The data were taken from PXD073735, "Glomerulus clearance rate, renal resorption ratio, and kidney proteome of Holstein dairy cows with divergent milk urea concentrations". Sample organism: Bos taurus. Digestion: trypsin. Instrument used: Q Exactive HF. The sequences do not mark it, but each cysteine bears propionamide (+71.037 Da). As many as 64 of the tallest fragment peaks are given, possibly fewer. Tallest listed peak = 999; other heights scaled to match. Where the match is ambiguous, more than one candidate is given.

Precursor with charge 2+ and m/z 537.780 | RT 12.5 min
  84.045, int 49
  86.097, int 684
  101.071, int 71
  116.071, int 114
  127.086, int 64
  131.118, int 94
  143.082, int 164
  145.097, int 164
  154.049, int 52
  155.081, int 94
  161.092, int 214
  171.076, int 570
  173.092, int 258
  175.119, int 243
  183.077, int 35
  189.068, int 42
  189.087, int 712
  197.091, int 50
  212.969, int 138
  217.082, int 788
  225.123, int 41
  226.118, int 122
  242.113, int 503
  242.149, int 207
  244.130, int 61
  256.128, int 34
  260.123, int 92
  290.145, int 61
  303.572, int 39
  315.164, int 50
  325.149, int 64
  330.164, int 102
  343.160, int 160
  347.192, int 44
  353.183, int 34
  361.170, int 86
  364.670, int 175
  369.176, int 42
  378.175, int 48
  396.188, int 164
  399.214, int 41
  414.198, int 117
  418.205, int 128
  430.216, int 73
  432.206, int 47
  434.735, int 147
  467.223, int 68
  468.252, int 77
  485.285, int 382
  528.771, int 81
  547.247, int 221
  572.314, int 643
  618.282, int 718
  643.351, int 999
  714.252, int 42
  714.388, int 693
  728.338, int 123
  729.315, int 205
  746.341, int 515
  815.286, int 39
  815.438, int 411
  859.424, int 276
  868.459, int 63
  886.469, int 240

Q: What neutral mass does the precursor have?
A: Take the m/z, subtract 1.00728, multiply what remains by 2, and you get 1073.545 Da.

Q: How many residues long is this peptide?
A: 11 amino acid residues.

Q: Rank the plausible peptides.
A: STATAASPNVR
P(correct): 99%

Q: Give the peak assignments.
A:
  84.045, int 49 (n/a)
  86.097, int 684 (n/a)
  101.071, int 71 (n/a)
  116.071, int 114 (n/a)
  127.086, int 64 (n/a)
  131.118, int 94 (n/a)
  143.082, int 164 (internal-AA)
  145.097, int 164 (internal-TA-CO)
  154.049, int 52 (n/a)
  155.081, int 94 (internal-TA-H2O)
  161.092, int 214 (a2)
  171.076, int 570 (b2-H2O)
  173.092, int 258 (internal-TA)
  175.119, int 243 (y1)
  183.077, int 35 (n/a)
  189.068, int 42 (n/a)
  189.087, int 712 (b2)
  197.091, int 50 (n/a)
  212.969, int 138 (n/a)
  217.082, int 788 (n/a)
  225.123, int 41 (n/a)
  226.118, int 122 (internal-ATA-H2O)
  242.113, int 503 (b3-H2O)
  242.149, int 207 (n/a)
  244.130, int 61 (internal-ATA)
  256.128, int 34 (internal-ASP)
  260.123, int 92 (b3)
  290.145, int 61 (n/a)
  303.572, int 39 (n/a)
  315.164, int 50 (internal-ATAA)
  325.149, int 64 (n/a)
  330.164, int 102 (n/a)
  343.160, int 160 (b4-H2O)
  347.192, int 44 (n/a)
  353.183, int 34 (n/a)
  361.170, int 86 (b4)
  364.670, int 175 (n/a)
  369.176, int 42 (n/a)
  378.175, int 48 (n/a)
  396.188, int 164 (n/a)
  399.214, int 41 (y8-H2O 2+)
  414.198, int 117 (b5-H2O)
  418.205, int 128 (n/a)
  430.216, int 73 (n/a)
  432.206, int 47 (b5)
  434.735, int 147 (y9-H2O 2+)
  467.223, int 68 (n/a)
  468.252, int 77 (y4-NH3)
  485.285, int 382 (y4)
  528.771, int 81 (parent-H2O 2+)
  547.247, int 221 (n/a)
  572.314, int 643 (y5)
  618.282, int 718 (n/a)
  643.351, int 999 (y6)
  714.252, int 42 (n/a)
  714.388, int 693 (y7)
  728.338, int 123 (n/a)
  729.315, int 205 (n/a)
  746.341, int 515 (n/a)
  815.286, int 39 (n/a)
  815.438, int 411 (y8)
  859.424, int 276 (n/a)
  868.459, int 63 (y9-H2O)
  886.469, int 240 (y9)

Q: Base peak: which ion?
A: At m/z 643.351: y6, corresponding to the last 6 residues (ASPNVR), charge 1+.

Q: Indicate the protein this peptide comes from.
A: Pyruvate carboxylase, mitochondrial (PC, Q29RK2), residues 20 to 30 (other genes whose proteins hold it: 2).